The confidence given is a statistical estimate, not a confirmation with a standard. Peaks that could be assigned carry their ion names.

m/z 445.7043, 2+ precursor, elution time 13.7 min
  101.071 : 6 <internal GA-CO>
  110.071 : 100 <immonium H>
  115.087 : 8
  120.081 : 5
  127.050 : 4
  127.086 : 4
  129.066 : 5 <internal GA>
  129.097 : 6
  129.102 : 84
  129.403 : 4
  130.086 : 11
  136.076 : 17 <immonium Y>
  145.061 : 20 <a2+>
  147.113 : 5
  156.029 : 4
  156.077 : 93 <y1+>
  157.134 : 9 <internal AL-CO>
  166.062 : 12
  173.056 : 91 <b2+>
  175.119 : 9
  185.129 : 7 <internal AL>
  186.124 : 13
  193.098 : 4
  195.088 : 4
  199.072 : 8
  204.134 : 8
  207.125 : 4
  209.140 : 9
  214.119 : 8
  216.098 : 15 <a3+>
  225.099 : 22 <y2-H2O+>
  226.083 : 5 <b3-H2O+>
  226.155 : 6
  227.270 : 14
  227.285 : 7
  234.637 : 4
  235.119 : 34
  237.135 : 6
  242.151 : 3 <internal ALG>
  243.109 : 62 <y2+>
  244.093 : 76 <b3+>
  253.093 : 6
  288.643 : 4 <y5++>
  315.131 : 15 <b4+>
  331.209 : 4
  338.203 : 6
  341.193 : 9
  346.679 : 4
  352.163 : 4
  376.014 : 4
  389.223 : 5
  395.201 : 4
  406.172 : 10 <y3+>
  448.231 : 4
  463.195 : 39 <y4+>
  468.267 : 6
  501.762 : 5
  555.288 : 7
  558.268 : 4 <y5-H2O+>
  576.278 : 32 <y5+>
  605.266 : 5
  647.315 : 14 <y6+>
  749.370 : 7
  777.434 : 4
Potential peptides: {"DGAALGYSH": 0.99}
Mods: none | Formula: C38H55N11O14 | Intensity explained: 64% | Cleavages seen: 7 of 8 | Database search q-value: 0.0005 | Termini: one end was not made by the enzyme

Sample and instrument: Proteins were digested with trypsin. Fragmentation used: HCD.